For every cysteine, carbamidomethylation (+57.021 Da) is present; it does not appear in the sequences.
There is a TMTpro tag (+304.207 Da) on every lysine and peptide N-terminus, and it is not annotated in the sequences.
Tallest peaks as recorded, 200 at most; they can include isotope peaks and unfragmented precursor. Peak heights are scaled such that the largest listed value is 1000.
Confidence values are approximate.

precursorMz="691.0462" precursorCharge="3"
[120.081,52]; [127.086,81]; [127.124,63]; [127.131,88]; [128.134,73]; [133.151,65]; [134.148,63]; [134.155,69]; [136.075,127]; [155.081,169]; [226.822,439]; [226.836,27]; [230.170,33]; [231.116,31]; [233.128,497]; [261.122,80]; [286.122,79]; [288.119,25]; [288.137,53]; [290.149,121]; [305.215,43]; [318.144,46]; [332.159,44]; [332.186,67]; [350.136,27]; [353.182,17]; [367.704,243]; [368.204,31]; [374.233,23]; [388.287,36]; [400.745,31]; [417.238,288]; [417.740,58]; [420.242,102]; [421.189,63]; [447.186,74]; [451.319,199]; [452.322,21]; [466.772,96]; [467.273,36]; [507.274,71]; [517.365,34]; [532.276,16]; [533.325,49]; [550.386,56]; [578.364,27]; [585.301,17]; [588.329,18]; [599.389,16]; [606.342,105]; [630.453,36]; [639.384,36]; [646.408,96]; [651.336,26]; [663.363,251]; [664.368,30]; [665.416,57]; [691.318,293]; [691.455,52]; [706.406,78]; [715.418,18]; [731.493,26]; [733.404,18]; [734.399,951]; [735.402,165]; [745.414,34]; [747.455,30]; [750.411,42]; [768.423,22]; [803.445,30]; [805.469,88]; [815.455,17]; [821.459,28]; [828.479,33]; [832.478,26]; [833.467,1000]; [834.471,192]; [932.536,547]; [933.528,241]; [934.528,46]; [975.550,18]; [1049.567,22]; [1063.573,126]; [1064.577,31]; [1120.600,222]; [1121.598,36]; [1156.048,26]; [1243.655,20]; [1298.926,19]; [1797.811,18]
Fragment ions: 451.319 is y1, 550.386 is y2, 665.416 is y3, 828.479 is y4, 975.550 is y5, 420.242 is b1, 533.325 is b2, 646.408 is b3, 747.455 is b4, 1243.655 is b8, 1120.600 is y6-H2O, 120.081 is immonium F, 136.075 is immonium Y, 305.215 is cleaved tag, 127.124 is tag reporter, 127.131 is tag reporter, 128.134 is tag reporter, 133.151 is tag reporter, 134.148 is tag reporter, 134.155 is tag reporter, 452.322 is y1 isotope, 1121.598 is y6-H2O isotope
Best candidate: DILTADYFYDVK
Confidence: probable
Modified residues: only the fixed ones
Calculated mass: 2070.1171 Da
Precursor error: -0.1 ppm
Share of listed intensity explained: 17%
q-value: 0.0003
Source protein: DUF1585 domain-containing protein (Bd2532, Q6MK78)
Location: 117-128
Protein's organism: Bdellovibrio bacteriovorus

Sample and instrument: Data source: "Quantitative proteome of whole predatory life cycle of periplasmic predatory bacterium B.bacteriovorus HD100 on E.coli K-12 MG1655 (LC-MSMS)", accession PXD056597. Sample from Bdellovibrio bacteriovorus HD100. Sample details: strain: HD100 and K-12 MG1655; material: cell pellet; genotype: wild type; medium: Ca/HEPES buffer. Cleavage enzyme: trypsin. The mass spectrometer was Orbitrap Fusion Lumos.